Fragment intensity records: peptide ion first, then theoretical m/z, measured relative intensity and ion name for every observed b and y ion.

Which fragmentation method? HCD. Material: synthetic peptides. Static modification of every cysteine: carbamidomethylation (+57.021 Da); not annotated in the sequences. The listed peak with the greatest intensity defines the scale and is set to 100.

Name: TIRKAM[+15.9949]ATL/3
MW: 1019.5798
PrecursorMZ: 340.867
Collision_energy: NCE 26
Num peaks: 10
132.102 100 y1
215.139 28 b2
233.150 10 y2
359.207 19 b6++
371.240 16 b3
394.726 40 b7++
445.250 50 b8++
570.372 11 b5
717.408 24 b6
788.445 12 b7

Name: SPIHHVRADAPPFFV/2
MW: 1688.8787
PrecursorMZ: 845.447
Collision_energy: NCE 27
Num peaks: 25
185.092 5 b2
265.155 14 y2
435.235 28 b4
507.267 8 b9++
509.276 9 y4
542.786 12 b10++
572.294 12 b5
591.312 63 b11++
606.329 100 y5
628.333 4 y11++
639.839 27 b12++
671.362 15 b6
677.366 14 y6
696.862 49 y12++
713.373 99 b13++
753.404 6 y13++
786.907 87 b14++
801.931 5 y14++
1013.528 35 b9
1019.531 17 y9
1084.565 82 b10
1118.599 17 y10
1255.658 35 y11
1392.717 8 y12
1425.739 11 b13

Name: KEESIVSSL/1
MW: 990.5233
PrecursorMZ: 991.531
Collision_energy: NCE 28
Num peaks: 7
258.145 7 b2
387.187 10 b3
474.219 8 b4
587.304 53 b5
686.372 100 b6
773.404 36 b7
860.436 33 b8

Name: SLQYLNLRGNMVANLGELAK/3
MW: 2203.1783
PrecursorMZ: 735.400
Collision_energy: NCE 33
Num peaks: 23
147.113 38 y1
201.123 60 b2
218.150 41 y2
329.182 34 b3
331.234 28 y3
460.277 13 y4
492.245 11 b4
517.298 36 y5
630.382 14 y6
686.872 5 y13++
743.414 12 y14++
744.425 29 y7
800.435 40 y15++
815.462 59 y8
832.456 4 b7
856.977 55 y16++
914.531 15 y9
938.509 100 y17++
994.025 27 b18++
1002.538 57 y18++
1159.614 6 y11
1159.622 6 b10
1216.635 5 y12

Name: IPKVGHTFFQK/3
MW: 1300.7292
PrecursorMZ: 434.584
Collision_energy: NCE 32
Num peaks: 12
147.113 100 y1
211.144 34 b2
275.171 11 y2
422.240 37 y3
432.722 9 y7++
514.290 7 b9++
546.303 51 y9++
569.308 30 y4
594.830 59 y10++
670.356 31 y5
864.436 38 y7
963.505 43 y8

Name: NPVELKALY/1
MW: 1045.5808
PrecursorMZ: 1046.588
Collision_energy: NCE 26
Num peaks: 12
212.103 4 b2
311.171 10 b3
440.214 42 b4
494.297 18 y4
553.298 45 b5
607.381 14 y5
681.393 35 b6
736.424 10 y6
752.430 96 b7
835.492 2 y7
865.514 100 b8
932.545 5 y8

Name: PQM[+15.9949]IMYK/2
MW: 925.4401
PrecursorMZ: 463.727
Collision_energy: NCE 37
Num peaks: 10
147.113 87 y1
226.119 78 b2
310.176 74 y2
373.154 100 b3
441.217 46 y3
486.238 64 b4
554.301 19 y4
617.279 7 b5
701.336 11 y5
829.395 8 y6

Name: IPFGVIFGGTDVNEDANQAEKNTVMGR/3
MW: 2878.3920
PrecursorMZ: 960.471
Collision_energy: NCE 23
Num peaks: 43
175.119 4 y1
211.144 20 b2
232.140 5 y2
358.213 10 b3
363.181 9 y3
403.221 7 y7++
415.234 13 b4
462.249 3 y4
503.261 3 y9++
514.302 72 b5
563.297 4 y5
567.290 3 y10++
624.312 5 y11++
627.386 42 b6
659.830 18 y12++
677.340 10 y6
717.344 5 y13++
774.455 20 b7
805.435 6 y7
831.476 7 b8
838.886 8 y15++
888.421 17 y16++
934.477 9 y8
945.934 8 y17++
996.458 10 y18++
1005.515 10 y9
1024.969 26 y19++
1053.479 80 y20++
1104.572 6 b11
1127.014 100 y21++
1133.573 6 y10
1183.556 79 y22++
1203.641 5 b12
1233.090 6 y23++
1247.616 4 y11
1261.601 22 y24++
1317.684 2 b13
1318.653 6 y12
1335.135 20 y25++
1433.680 3 y13
1446.726 2 b14
1561.753 2 b15
1562.723 3 y14

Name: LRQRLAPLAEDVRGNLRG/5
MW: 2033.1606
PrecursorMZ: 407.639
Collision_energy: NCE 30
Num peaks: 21
232.140 1 y2
246.829 1 b6+++
270.192 1 b2
277.680 6 b4++
279.180 2 b7+++
334.222 6 b5++
336.699 5 y6++
345.224 1 y3
369.740 100 b6++
386.233 71 y7++
418.267 13 b7++
443.746 31 y8++
459.267 1 y4
474.809 41 b8++
508.268 34 y9++
510.327 14 b9++
516.289 9 y5
543.786 37 y10++
546.313 1 y15+++
600.328 1 y11++
632.362 1 b11++

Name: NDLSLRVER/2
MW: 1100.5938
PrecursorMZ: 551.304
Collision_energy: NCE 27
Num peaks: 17
175.119 20 y1
230.077 8 b2
280.169 1 y4++
304.162 1 y2
336.711 1 y5++
343.161 4 b3
380.227 2 y6++
403.230 2 y3
430.193 1 b4
436.769 100 y7++
494.283 2 y8++
559.331 1 y4
672.415 1 y5
759.447 1 y6
798.447 1 b7
872.531 1 y7
927.489 12 b8